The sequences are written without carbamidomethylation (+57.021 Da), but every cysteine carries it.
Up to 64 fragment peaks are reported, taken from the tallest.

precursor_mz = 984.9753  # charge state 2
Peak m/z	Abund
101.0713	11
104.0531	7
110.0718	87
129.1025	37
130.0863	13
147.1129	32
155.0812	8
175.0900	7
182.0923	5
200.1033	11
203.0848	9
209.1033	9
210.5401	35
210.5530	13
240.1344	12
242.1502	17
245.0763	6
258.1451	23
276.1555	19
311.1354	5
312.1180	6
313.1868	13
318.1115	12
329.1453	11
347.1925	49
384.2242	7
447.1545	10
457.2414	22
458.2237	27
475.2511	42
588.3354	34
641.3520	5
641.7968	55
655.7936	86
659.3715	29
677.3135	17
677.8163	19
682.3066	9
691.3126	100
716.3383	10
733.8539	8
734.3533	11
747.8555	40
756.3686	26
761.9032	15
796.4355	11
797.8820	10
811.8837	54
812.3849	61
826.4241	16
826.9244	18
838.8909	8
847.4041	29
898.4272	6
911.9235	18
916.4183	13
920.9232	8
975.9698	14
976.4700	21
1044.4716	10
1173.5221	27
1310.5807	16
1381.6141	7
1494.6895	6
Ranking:
  MADELRAEQEHALQAEK	high, 99%
Elemental formula: C81H133N25O30S | Error: -0.5 ppm | Explained intensity: 82% | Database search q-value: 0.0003 | Order taken from the database: M1-A2, L5-R6, A7-E8
Assigned peaks:
691.3126 b12²⁺
110.0718 imm. H
655.7936 b11²⁺
812.3849 b14²⁺ 13C
811.8837 b14²⁺
347.1925 y3
475.2511 y4
747.8555 b13²⁺
129.1025 y1-H2O
588.3354 y5
147.1129 y1
659.3715 y6
847.4041 b15²⁺
1173.5221 b10
458.2237 y4-NH3
258.1451 y2-H2O
457.2414 y4-H2O
976.4700 p-NH3²⁺
276.1555 y2
826.9244 y14²⁺ 13C
911.9235 b16²⁺
242.1502 internal LQ
1310.5807 b11
826.4241 y14²⁺
761.9032 y13²⁺
975.9698 p-H2O²⁺
313.1868 internal ALQ
916.4183 b8
130.0863 y1-NH3
318.1115 b3
329.1453 internal AEQ
796.4355 y7
200.1033 internal QA
101.0713 imm. Q
716.3383 b6
1044.4716 b9
447.1545 b4
682.3066 b12-H2O²⁺
203.0848 b2
209.1033 internal HA
838.8909 b15-NH3²⁺
384.2242 internal ALQA
175.0900 a2
104.0531 imm. M
1381.6141 b12
245.0763 internal DE
1494.6895 b13
311.1354 internal AEQ-H2O

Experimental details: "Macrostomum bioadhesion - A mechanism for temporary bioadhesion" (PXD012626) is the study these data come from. The sample material stems from Macrostomum lignano. Sample conditions: strain: DV1. Peptides were generated by digestion with trypsin. How were the spectra acquired? On Q Exactive, using HCD.